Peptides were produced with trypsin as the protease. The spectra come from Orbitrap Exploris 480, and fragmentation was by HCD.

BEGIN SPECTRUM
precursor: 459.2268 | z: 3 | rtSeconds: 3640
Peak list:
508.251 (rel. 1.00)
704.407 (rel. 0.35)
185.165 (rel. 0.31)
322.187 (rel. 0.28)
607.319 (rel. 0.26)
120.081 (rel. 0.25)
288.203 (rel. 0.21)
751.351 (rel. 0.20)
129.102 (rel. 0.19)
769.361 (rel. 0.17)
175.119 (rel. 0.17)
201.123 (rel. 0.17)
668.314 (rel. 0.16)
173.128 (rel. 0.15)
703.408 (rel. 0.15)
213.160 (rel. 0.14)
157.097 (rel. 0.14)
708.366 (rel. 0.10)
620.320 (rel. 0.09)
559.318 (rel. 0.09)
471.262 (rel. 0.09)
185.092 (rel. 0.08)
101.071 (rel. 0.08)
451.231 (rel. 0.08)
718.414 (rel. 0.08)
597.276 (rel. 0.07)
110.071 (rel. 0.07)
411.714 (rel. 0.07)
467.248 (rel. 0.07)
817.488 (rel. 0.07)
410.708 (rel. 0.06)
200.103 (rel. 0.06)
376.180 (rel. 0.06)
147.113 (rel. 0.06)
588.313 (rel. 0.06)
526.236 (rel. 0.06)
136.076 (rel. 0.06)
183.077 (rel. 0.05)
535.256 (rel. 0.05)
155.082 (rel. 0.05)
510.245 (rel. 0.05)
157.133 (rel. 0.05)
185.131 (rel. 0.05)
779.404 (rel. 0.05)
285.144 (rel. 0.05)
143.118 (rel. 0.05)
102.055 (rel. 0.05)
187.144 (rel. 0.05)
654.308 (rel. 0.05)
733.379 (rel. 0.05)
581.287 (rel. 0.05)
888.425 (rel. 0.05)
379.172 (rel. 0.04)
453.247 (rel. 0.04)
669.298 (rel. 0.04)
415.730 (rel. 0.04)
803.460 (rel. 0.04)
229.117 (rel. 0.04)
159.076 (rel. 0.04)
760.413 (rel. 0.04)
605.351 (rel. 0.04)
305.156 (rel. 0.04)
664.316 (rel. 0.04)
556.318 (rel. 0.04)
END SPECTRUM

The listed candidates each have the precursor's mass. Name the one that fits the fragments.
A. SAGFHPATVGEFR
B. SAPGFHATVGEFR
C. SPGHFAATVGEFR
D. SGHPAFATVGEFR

C
b and y ion matches: 11 for A, 11 for B, 13 for C and 11 for D.

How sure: high
Explained peaks:
102.055 → immonium E
110.071 → immonium H
120.081 → immonium F
155.082 → int. PG
157.097 → a2
173.128 → int. TV-CO
175.119 → y1
185.092 → b2
201.123 → int. TV
322.187 → y2
376.180 → b8-H2O++
379.172 → b4
451.231 → y3
508.251 → y4
510.245 → int. PGHFA
526.236 → b5
581.287 → int. PGHFAA
597.276 → b6
607.319 → y5
668.314 → b7
708.366 → y6
751.351 → b8-H2O
769.361 → b8
779.404 → y7